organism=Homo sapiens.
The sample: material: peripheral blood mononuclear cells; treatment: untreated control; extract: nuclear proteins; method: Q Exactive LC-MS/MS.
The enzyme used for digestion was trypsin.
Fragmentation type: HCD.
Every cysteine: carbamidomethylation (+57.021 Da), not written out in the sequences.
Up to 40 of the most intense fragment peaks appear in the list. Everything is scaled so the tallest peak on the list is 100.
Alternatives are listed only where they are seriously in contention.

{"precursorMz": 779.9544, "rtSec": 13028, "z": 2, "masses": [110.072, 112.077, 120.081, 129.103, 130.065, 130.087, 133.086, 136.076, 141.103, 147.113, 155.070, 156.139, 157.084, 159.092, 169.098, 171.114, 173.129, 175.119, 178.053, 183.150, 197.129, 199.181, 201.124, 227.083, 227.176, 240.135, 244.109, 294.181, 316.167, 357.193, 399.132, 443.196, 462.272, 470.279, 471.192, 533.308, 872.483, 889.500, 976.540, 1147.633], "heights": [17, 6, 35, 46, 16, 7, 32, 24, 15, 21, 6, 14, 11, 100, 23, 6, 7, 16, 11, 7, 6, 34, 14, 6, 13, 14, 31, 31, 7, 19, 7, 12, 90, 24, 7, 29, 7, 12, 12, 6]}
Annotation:
| m/z | ion |
|---|---|
| 147.113 | y1 +K |
| 294.181 | y2 +F |
| 462.272 | y4 +PA |
| 533.308 | y5 +A |
| 889.500 | y9 |
| 976.540 | y10 +S |
| 227.176 | b2 +LL |
| 470.279 | b4 +WG |
| 129.103 | y1-H2O |
| 130.087 | y1-NH3 |
| 872.483 | y9-NH3 |
| 199.181 | a2 |
| 141.103 | int(AP-CO) |
| 169.098 | int(AP) |
| 171.114 | int(GL) |
| 173.129 | int(LS-CO) |
| 201.124 | int(LS) |
| 240.135 | int(APA) |
| 244.109 | int(WG) |
| 316.167 | int(PAF) |
| 357.193 | int(LWG) |
| 120.081 | imm. F |
| 159.092 | imm. W |
Rank 1: LLWGLSGSLVAPAFK - 99%
Elemental formula: C76H119N17O18
Mass error: +1.5 ppm
Matched intensity: 74%
Species: Homo sapiens
Observed mass: 1557.894 Da
Residues the ladder does not order: W3-G4, G7-V10, P12-A13